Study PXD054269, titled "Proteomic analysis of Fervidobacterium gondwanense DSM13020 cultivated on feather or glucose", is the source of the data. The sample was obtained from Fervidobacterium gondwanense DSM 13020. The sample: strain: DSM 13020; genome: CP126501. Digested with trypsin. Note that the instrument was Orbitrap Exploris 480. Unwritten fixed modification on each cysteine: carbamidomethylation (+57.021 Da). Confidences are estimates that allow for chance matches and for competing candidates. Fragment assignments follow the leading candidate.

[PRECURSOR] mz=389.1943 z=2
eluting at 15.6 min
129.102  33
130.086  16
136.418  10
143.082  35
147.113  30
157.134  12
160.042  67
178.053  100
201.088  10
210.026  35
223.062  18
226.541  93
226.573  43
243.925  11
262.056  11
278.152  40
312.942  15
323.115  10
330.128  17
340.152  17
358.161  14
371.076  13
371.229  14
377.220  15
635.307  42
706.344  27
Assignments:
* 147.113 = y1
* 278.152 = y2
* 377.220 = y3
* 635.307 = y5
* 706.344 = y6
* 143.082 = b2
* 129.102 = y1-H2O
* 130.086 = y1-NH3
* 330.128 = AEE internal
* 340.152 = EEV-H2O internal
* 358.161 = EEV internal
Proposed sequence: AAEEVMK, probability 99%
Modified residues: none
Molecular formula: C32H56N8O12S
Monoisotopic mass: 776.3738 Da
Precursor error: +0.3 ppm
Intensity explained: 38%
Backbone bonds with an ion: 5 of 6
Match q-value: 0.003
Organism: Fervidobacterium gondwanense
Order not shown by the fragments: none